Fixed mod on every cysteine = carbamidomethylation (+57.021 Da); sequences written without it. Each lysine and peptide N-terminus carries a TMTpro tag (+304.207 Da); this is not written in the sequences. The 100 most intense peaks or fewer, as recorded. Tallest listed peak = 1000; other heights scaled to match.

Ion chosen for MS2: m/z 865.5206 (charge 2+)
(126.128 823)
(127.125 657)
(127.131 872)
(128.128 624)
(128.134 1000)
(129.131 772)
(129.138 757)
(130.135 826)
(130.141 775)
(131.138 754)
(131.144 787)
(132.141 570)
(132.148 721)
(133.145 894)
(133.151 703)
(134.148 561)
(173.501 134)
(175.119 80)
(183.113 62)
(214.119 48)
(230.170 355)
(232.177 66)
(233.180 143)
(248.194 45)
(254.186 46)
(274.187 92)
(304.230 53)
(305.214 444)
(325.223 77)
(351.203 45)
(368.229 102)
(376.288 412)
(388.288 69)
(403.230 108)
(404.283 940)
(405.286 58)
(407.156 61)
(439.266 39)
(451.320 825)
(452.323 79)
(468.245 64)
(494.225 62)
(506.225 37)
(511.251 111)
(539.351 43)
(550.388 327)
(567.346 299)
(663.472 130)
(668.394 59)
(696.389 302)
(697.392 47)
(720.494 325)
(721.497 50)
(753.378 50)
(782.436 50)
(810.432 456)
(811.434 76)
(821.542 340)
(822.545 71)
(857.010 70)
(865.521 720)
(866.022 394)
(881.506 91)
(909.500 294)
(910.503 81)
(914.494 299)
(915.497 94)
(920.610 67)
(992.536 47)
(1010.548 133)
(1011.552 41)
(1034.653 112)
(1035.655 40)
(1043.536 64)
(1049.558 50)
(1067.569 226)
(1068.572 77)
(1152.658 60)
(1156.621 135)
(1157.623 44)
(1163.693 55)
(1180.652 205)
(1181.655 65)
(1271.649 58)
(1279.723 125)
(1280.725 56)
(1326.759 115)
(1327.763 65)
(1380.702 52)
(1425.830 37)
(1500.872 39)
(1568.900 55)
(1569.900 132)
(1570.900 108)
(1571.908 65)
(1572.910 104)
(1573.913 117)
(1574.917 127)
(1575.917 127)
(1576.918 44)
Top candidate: VYENVTGLVK, firm, 99%
Molecular formula: C67[13C]14H134N14[15N]4O22; Monoisotopic mass: 1729.0271 Da; Intensity explained: 86%; Backbone bonds with an ion: 9 of 9; From protein: Focal adhesion kinase 1 (Ptk2, O35346)
Labelled peaks: reporter ion = 128.134; b1 = 404.283; reporter ion = 133.145; reporter ion = 127.131; reporter ion = 130.135; y1 = 451.320; reporter ion = 126.128; reporter ion = 131.144; reporter ion = 130.141; reporter ion = 129.131; reporter ion = 129.138; reporter ion = 131.138; reporter ion = 132.148; precursor^2 = 865.521; reporter ion = 133.151; reporter ion = 127.125; reporter ion = 128.128; reporter ion = 132.141; reporter ion = 134.148; b4 = 810.432; whole tag = 305.214; a1 = 376.288; precursor^2 M+1 = 866.022; y5 = 821.542; y2 = 550.388; y4 = 720.494; b3 = 696.389; b2 = 567.346; b5 = 909.500; b7 = 1067.569; b8 = 1180.652; b6 = 1010.548; y3 = 663.472; b9 = 1279.723; y9 = 1326.759; y7 = 1034.653; a5 = 881.506; b5 M+1 = 910.503; y1 M+1 = 452.323; b7 M+1 = 1068.572; b4 M+1 = 811.434; y5 M+1 = 822.545; precursor-17^2 = 857.010; y6 = 920.610; b8 M+1 = 1181.655; y9 M+1 = 1327.763; int YEN = 407.156; a8 = 1152.658; a3 = 668.394; b1 M+1 = 405.286; b9 M+1 = 1280.725; y8 = 1163.693; b7-18 = 1049.558; y4 M+1 = 721.497; a4 = 782.436; int NV = 214.119; b3 M+1 = 697.392; b6-18 = 992.536; a2 = 539.351; b6 M+1 = 1011.552; y7 M+1 = 1035.655; int YENV = 506.225

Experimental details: Sample origin: Rattus norvegicus. Sample details: material: whole brain. The digest was prepared with trypsin. Instrument: Orbitrap Fusion (fragmentation by HCD).